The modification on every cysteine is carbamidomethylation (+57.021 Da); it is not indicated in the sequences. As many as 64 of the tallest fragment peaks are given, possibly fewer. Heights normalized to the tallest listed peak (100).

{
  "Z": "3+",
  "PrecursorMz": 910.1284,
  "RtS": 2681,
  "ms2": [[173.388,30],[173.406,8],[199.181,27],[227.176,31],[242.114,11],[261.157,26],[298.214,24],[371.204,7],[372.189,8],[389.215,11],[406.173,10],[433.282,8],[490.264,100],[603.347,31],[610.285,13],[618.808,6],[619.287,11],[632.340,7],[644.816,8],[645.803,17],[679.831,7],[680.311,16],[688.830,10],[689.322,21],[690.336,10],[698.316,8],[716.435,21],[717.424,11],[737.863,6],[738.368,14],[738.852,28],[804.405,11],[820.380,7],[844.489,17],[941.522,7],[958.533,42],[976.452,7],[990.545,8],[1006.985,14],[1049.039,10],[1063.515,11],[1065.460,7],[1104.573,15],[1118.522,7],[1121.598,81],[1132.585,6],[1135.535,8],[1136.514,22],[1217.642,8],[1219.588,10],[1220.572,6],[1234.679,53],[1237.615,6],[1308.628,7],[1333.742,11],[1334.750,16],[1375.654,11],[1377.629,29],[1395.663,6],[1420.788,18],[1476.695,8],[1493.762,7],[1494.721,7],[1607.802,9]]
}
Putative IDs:
  LIAYN(deam)DQ(deam)SSAATASVLYNQLITQNK (confidence 0.95)
PTMs: deamidation on N5 and deamidation on Q7
Monoisotopic mass: 2727.3603 Da
Precursor error: +1.1 ppm
Matched intensity: 63%
Source protein: Leucine-specific-binding protein (livK, A0A0D8FQH3)
Residues: 92-116
Interpreted peaks:
261.157,y_2
389.215,y_3
490.264,y_4
603.347,y_5
716.435,y_6
844.489,y_7
958.533,y_8
1121.598,y_9
1234.679,y_10
1333.742,y_11
1420.788,y_12
227.176,b_2
298.214,b_3
820.380,b_7
1065.460,b_10
1136.514,b_11
1494.721,b_15
1607.802,b_16
371.204,y_3-H2O
372.189,y_3-NH3
941.522,y_8-NH3
1104.573,y_9-NH3
1217.642,y_10-NH3
1377.629,b_14-H2O
1476.695,b_15-H2O
199.181,a_2
406.173,YNQ internal
1334.750,y_11 iso1

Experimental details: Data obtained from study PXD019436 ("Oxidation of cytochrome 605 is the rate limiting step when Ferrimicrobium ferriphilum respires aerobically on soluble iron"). The sample originates from Ferrimicrobium acidiphilum DSM 19497. Sample conditions: run type: fraction series; strain: DSM 19497; material: cells; fraction: basic reverse phase fraction 02. The peptides come from proteins digested with trypsin. Spectra were acquired by HCD fragmentation; the instrument was Orbitrap Fusion.